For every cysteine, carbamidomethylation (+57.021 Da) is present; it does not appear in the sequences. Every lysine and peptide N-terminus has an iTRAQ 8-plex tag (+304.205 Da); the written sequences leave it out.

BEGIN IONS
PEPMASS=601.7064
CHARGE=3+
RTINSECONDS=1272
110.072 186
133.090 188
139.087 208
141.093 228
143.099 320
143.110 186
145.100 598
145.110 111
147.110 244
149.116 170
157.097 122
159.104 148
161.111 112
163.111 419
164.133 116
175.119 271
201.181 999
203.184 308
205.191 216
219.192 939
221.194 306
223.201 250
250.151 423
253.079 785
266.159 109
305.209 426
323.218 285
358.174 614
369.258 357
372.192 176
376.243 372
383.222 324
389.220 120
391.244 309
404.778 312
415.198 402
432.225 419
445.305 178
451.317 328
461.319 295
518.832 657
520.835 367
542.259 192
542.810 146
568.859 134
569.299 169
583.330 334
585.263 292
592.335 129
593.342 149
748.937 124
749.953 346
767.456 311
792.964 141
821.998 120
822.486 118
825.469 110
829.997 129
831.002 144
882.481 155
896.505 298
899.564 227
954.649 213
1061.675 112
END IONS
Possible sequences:
* KALN[Deamidated]GTSAK	55%
Fragment annotation:
- y1, 451.317
- y5, 767.456
- y6, 882.481
- b1++, 369.258
- b2++, 404.778
- b3++, 461.319
- b4++, 518.832
- whole tag, 305.209

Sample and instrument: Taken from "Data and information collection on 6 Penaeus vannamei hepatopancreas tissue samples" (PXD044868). This one is from Penaeus vannamei. Shrimp (Penaeus vannamei) were injected with dsRNA against interferon regulatory factor (PvIRF) or control EGFP dsRNA, then infected with white spot syndrome virus 12 h later. Hepatopancreas was collected 12 h after infection, pooled into three subgroups per group, and profiled by iTRAQ quantitative proteomics. Experimental condition: material: hepatopancreas; treatment: white spot syndrome virus infection; time: 12 h post infection. Digestion was done with trypsin. Spectra were acquired on Q Exactive HF.